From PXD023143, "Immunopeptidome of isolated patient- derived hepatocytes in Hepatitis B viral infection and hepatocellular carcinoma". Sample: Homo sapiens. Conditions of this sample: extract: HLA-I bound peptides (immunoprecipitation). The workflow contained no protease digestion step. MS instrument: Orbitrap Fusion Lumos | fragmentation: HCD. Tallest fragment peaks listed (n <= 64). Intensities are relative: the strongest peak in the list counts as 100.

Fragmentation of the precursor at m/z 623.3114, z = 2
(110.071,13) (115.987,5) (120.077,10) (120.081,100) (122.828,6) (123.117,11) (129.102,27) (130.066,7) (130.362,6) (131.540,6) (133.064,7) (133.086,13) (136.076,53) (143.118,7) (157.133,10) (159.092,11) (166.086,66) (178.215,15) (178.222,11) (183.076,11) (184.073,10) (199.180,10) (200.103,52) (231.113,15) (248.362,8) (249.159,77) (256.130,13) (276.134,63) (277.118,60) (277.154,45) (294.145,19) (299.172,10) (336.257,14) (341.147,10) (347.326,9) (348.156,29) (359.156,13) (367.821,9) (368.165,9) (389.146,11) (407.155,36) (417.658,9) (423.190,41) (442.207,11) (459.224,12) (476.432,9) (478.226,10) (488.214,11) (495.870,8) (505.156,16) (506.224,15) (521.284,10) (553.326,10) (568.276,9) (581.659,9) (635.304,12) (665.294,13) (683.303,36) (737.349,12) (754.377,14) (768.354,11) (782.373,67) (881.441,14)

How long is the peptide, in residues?
Its length is 11 residues.

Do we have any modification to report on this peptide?
No.

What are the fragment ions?
166.086 (y1+ +F), 294.145 (y2+ +Q), 277.154 (b2+ +YL), 568.276 (b5+ +FGS), 683.303 (b6+ +D), 782.373 (b7+ +V), 881.441 (b8+ +V), 276.134 (y2-H2O+), 277.118 (y2-NH3+), 348.156 (y3-NH3+), 665.294 (b6-H2O+), 249.159 (a2+), 754.377 (a7+), 200.103 (internal AQ), 299.172 (internal VAQ), 359.156 (internal GSDV), 407.155 (internal FGSD), 120.081 (Imm-F), 136.076 (Imm-Y)

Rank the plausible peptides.
YLFGSDVVAQF
Conf.: near certain

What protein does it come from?
Serine/threonine-protein phosphatase 4 catalytic subunit (PPP4C, P60510), residues 215 to 225.

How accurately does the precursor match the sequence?
The m/z should be 623.3111 in theory, so the error is +0.4 ppm.